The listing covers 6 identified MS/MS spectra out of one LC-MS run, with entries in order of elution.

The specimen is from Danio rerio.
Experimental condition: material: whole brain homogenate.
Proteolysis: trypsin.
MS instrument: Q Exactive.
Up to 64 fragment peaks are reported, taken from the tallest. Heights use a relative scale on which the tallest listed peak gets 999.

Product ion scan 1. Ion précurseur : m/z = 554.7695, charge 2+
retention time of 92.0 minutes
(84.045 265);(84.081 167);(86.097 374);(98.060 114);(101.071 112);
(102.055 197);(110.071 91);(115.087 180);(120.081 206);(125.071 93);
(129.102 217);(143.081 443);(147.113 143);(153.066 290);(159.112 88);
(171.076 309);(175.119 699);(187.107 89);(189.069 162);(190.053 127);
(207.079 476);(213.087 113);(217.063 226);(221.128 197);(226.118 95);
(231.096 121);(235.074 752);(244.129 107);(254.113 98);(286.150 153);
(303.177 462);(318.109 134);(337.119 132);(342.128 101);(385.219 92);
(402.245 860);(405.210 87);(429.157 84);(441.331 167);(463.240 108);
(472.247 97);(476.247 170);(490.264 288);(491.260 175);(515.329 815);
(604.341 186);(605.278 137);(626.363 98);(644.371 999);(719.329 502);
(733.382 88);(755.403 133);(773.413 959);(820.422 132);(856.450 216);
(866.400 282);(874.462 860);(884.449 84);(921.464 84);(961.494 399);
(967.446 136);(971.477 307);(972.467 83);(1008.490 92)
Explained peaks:
175.119 → y1 +R
303.177 → y2 +Q
402.245 → y3 +V
515.329 → y4 +I
644.371 → y5 +E
773.413 → y6 +E
874.462 → y7 +T
961.494 → y8 +S
235.074 → b2 +M[+15.9949]S
286.150 → y2-NH3
385.219 → y3-NH3
626.363 → y5-H2O
755.403 → y6-H2O
856.450 → y7-H2O
472.247 → y8-H2O^2
171.076 → b2-CH4SO
217.063 → b2-H2O
318.109 → b3-H2O
207.079 → a2
213.087 → internal TE-H2O
231.096 → internal TE
84.045 → imm. E-H2O
86.097 → imm. L/I
101.071 → imm. Q
102.055 → imm. E
Shortlist: {"M[+15.9949]STEEIVQR": 0.99}
Molecular formula: C44H77N13O18S; Precursor mass error: +1.3 ppm; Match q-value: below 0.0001; Protein: 26S proteasome regulatory subunit 6A isoform X1 (psmc3, A0A0R4ILA8); Measured neutral mass: 1107.524 Da

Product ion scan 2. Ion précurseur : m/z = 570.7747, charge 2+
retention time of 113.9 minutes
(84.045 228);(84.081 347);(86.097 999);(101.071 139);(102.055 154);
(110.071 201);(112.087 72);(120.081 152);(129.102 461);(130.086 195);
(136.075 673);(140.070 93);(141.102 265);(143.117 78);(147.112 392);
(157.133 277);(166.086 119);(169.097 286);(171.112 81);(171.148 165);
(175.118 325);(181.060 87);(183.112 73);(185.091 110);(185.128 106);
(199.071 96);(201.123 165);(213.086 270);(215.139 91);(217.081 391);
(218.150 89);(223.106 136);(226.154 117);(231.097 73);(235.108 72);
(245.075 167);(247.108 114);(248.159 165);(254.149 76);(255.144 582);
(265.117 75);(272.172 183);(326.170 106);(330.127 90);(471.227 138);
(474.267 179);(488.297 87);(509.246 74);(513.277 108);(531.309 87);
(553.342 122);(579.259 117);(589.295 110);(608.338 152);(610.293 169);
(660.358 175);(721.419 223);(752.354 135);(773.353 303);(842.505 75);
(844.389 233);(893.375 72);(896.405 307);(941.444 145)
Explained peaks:
147.112 → y1 +K
218.150 → y2 +A
531.309 → y5 +EAL
660.358 → y6 +E
231.097 → b2 +ET
129.102 → y1-H2O
130.086 → y1-NH3
201.123 → y2-NH3
213.086 → b2-H2O
102.055 → a1
330.127 → internal EEA
84.045 → imm. E-H2O
84.081 → imm. K-NH3
86.097 → imm. L/I
136.075 → imm. Y
Shortlist: {"ETSYEEALAK": 0.99}
Molecular formula: C49H77N11O20; Precursor mass error: +0.2 ppm; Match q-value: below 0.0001; Measured neutral mass: 1139.535 Da

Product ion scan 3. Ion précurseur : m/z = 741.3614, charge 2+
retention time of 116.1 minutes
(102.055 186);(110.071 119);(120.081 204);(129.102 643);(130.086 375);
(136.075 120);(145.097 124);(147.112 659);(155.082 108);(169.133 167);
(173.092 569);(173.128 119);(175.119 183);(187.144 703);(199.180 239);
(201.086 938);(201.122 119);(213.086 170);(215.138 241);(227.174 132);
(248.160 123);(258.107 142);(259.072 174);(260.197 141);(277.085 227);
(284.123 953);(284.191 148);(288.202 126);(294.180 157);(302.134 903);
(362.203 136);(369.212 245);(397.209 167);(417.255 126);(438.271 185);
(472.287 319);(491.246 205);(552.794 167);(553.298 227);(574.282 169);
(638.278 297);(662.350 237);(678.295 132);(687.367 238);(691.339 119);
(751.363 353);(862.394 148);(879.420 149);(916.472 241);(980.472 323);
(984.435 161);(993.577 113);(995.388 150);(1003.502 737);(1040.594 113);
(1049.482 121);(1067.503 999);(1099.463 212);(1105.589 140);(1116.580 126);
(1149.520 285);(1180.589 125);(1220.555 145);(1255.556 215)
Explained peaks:
147.112 → y1 +K
417.255 → y3 +NR
984.435 → y8
1099.463 → y9 +D
1255.556 → y11 +GV
227.174 → b2 +IL
129.102 → y1-H2O
130.086 → y1-NH3
199.180 → a2
136.075 → imm. Y
Shortlist: {"ILGVDSSYDDNRK": 0.90}
Molecular formula: C62H100N18O24; Precursor mass error: -5.1 ppm; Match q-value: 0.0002; Protein: UDP-glucose ceramide glucosyltransferase-like 1 (uggt2, E7F6G9); Measured neutral mass: 1480.708 Da

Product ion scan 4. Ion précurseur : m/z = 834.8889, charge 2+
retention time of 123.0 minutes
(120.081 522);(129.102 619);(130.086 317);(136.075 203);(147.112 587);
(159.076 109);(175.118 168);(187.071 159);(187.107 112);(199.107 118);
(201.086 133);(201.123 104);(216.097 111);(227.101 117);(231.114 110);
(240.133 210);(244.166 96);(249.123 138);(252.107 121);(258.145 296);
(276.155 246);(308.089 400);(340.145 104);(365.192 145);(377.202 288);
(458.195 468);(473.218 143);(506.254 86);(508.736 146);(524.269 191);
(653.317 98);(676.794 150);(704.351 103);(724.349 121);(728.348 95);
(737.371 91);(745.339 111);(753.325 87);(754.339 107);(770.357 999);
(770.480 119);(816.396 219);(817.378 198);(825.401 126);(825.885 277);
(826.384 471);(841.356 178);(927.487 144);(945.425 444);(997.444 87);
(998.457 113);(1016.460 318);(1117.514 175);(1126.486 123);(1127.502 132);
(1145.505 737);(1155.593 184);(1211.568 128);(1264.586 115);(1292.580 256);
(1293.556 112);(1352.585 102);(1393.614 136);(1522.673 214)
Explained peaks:
147.112 → y1 +K
276.155 → y2 +E
377.202 → y3 +T
524.269 → y4 +F
653.317 → y5 +E
724.349 → y6 +A
1211.568 → y11
458.195 → b4
745.339 → b7 +VST
816.396 → b8 +A
945.425 → b9 +E
473.218 → b9^2
1016.460 → b10 +A
508.736 → b10^2
1145.505 → b11 +E
1292.580 → b12 +F
1393.614 → b13 +T
1522.673 → b14 +E
129.102 → y1-H2O
130.086 → y1-NH3
258.145 → y2-H2O
506.254 → y4-H2O
998.457 → b10-H2O
1127.502 → b11-H2O
753.325 → b14-NH3^2
1117.514 → a11
825.885 → prec-H2O^2
826.384 → prec-NH3^2
159.076 → internal GE-CO
187.071 → internal GE
187.107 → internal VS
201.086 → internal AE
231.114 → internal FT-H2O
249.123 → internal FT
120.081 → imm. F
Shortlist: {"RGEDVSTAEAEFTEK": 0.99}
Molecular formula: C69H109N19O29; Precursor mass error: -0.4 ppm; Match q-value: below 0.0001; Protein: Glutathione S-transferase omega (gsto2, A0AB32T4I1); Measured neutral mass: 1667.763 Da

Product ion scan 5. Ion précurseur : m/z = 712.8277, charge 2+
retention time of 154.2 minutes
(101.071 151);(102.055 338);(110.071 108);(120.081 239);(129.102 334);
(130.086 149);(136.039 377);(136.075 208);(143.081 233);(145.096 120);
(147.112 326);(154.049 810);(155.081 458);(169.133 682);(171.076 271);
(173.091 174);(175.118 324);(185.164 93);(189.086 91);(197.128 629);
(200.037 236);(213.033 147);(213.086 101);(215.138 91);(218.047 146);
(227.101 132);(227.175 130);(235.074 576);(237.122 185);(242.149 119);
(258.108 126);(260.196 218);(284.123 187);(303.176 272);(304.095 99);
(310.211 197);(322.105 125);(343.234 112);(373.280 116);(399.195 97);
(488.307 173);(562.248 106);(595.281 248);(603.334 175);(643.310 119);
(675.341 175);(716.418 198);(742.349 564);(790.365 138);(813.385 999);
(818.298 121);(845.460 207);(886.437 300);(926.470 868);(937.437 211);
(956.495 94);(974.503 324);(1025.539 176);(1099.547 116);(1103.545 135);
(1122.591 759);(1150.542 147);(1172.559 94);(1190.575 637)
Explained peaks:
147.112 → y1 +K
260.196 → y2 +L
373.280 → y3 +I
488.307 → y4 +D
603.334 → y5 +D
716.418 → y6 +L
845.460 → y7 +E
974.503 → y8 +E
1103.545 → y9 +E
1190.575 → y10 +S
235.074 → b2 +SM[+15.9949]
322.105 → b3 +S
129.102 → y1-H2O
130.086 → y1-NH3
956.495 → y8-H2O
1172.559 → y10-H2O
171.076 → b2-CH4SO
258.108 → b3-CH4SO
304.095 → b3-H2O
102.055 → imm. E
Shortlist: {"SM[+15.9949]SEEELDDILK": 0.99}
Molecular formula: C58H97N13O26S; Precursor mass error: +1.4 ppm; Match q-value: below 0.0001; Protein: Sodium/potassium-transporting ATPase subunit alpha (atp1a1a.4, Q90X33); Measured neutral mass: 1423.641 Da
Looks chimeric with: ATEPVIAFYEQR (2+), giving b2 173.091, y1 175.118, y2 303.176, y4 595.281, y5 742.349, y6 813.385, y7 926.470, y8 1025.539, y9 1122.591

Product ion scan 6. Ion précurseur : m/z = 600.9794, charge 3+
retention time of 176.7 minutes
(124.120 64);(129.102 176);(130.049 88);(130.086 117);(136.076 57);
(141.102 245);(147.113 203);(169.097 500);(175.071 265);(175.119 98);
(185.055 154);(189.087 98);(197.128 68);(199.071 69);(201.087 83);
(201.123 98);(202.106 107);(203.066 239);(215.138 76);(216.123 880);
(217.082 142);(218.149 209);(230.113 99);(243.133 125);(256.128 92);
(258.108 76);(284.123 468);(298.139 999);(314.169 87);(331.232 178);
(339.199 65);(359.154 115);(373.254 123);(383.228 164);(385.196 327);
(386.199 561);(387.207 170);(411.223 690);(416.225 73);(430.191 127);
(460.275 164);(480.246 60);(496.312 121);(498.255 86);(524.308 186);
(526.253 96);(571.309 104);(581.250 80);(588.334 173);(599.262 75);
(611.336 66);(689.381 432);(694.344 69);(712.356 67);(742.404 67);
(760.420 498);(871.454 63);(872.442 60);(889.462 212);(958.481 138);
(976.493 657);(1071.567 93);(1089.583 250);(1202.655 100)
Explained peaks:
147.113 → y1 +K
218.149 → y2 +A
331.232 → y3 +L
460.275 → y4 +E
588.334 → y5 +Q
689.381 → y6 +T
760.420 → y7 +A
889.462 → y8 +E
976.493 → y9 +S
1089.583 → y10 +L
1202.655 → y11 +L
203.066 → b2 +DS
599.262 → b6
712.356 → b7 +L
129.102 → y1-H2O
130.086 → y1-NH3
201.123 → y2-NH3
571.309 → y5-NH3
742.404 → y7-H2O
871.454 → y8-H2O
872.442 → y8-NH3
958.481 → y9-H2O
1071.567 → y10-H2O
185.055 → b2-H2O
284.123 → b3-H2O
581.250 → b6-H2O
694.344 → b7-H2O
175.071 → a2
141.102 → internal PA-CO
169.097 → internal PA
189.087 → internal SE-CO
197.128 → internal VP
199.071 → internal SE-H2O
201.087 → internal AE
215.138 → internal EL-CO
217.082 → internal SE
230.113 → internal TQ
243.133 → internal EL
258.108 → internal QE
298.139 → internal PAE
314.169 → internal AEL
359.154 → internal TQE
411.223 → internal PAEL
430.191 → internal EATQ
524.308 → internal PAELL
611.336 → internal PAELLS
Shortlist: {"DSVPAELLSEATQELAK": 0.99}
Molecular formula: C77H129N19O30; Precursor mass error: +0.6 ppm; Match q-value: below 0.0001; Protein: Macrophage migration inhibitory factor (mif, Q0ZBR7); Measured neutral mass: 1799.916 Da